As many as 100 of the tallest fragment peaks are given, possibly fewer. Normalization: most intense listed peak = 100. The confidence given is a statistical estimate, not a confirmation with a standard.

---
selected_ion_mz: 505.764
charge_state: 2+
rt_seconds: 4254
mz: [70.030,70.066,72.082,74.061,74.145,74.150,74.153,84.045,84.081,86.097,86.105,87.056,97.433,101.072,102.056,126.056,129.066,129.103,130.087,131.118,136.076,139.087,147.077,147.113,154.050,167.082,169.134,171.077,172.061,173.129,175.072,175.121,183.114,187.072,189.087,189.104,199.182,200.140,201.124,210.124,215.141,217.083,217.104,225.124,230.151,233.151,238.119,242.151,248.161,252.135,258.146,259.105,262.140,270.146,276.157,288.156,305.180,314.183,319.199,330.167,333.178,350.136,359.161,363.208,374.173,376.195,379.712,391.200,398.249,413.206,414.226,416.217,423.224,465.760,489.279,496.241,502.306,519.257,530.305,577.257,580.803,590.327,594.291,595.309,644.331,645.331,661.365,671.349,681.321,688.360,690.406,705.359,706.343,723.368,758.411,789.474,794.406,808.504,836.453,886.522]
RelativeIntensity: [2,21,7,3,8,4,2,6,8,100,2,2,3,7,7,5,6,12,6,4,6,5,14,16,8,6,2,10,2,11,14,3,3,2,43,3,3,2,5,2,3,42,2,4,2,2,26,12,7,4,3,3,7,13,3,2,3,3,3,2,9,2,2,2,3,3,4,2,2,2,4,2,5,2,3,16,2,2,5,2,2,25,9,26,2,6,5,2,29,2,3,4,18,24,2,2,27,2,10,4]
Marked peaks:
147.113  y(1) +K
262.140  y(2) +D
333.178  y(3) +A
496.241  y(4) +Y
595.309  y(5) +V
723.368  y(6) +Q
836.453  y(7) +I
175.072  b(2) +SS
288.156  b(3) +I
416.217  b(4) +Q
129.103  y(1)-H2O
130.087  y(1)-NH3
705.359  y(6)-H2O
706.343  y(6)-NH3
270.146  b(3)-H2O
147.077  a(2)
350.136  int. YAD
391.200  int. QVY
72.082  imm V
84.045  imm Q-NH3
84.081  imm K-NH3
86.097  imm L/I
101.072  imm Q
136.076  imm Y
Call: SSIQVYADK, 0.99
PTMs: none | Calculated mass: 1009.5080 Da | Share of listed intensity explained: 42% | Bonds covered: 7 of 8 | Organism: Mus musculus | Neutral mass: 1009.513 Da | Order not shown by the fragments: none

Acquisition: The biological material was derived from Mus musculus. Proteins were subjected to digestion with trypsin. Run on Q Exactive Plus, fragmented with HCD.